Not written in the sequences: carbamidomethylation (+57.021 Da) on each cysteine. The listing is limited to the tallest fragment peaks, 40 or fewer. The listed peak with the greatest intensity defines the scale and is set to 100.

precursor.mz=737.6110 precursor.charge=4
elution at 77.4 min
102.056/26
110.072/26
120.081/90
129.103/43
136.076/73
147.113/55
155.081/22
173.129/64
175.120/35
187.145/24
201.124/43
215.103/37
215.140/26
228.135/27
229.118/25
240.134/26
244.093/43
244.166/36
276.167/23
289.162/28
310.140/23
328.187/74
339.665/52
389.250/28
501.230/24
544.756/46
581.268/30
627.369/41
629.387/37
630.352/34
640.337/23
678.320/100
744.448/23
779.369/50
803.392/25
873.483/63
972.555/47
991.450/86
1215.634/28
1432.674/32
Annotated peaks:
- 175.120: y1
- 289.162: y3
- 581.268: y5
- 678.320: y6
- 339.665: y6 2+
- 779.369: y7
- 991.450: y9
- 544.756: y10 2+
- 215.103: b2
- 328.187: b3
- 155.081: int(GP)
- 201.124: int(DL-CO)
- 229.118: int(DL)
- 244.093: int(EN)
- 310.140: int(PPD)
- 102.056: imm(E)
- 120.081: imm(F)
- 136.076: imm(Y)
Potential peptides: {"VDLVDENFTELRGEIAGPPDTPYEGGR as its M+1 isotope": "90%"}
Modifications: none
Formula: C128H196N34O46
Theoretical neutral mass: 2945.4043 Da
Share of listed intensity explained: 54%
From protein: Ubiquitin-conjugating enzyme E2 K (UBE2K, P61086)
Organism: Homo sapiens
Measured neutral mass: 2946.415 Da (M+1 peak)
Order not fixed by the main ion series: V1-D2, V4-G17, P19-D20, Y23-E24

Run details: Organism(s): Homo sapiens. Experimental condition: material: liver tissue; method: LC-MS/MS, Q Exactive HF. The protease here was trypsin. The method of fragmentation was HCD.